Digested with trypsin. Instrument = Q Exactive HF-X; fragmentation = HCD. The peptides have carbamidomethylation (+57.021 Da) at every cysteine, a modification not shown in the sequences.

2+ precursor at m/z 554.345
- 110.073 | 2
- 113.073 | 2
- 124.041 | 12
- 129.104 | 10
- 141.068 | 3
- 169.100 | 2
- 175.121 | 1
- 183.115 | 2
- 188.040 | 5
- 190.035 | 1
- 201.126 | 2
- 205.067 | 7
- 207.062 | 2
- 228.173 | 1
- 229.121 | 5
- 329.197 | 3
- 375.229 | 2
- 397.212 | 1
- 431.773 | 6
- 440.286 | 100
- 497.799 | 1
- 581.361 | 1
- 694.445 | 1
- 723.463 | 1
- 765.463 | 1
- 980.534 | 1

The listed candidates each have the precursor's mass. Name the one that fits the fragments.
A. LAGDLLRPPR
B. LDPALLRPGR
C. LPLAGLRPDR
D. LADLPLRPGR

B, sequence LDPALLRPGR.

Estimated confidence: high
Annotated peaks: int PA 169.100 | y_1 175.121 | a_2 201.126 | b_2 229.121 | y_3 329.197 | b_4 397.212 | y_8-NH3++ 431.773 | y_8++ 440.286 | y_9++ 497.799 | y_5-NH3 581.361 | y_6-NH3 694.445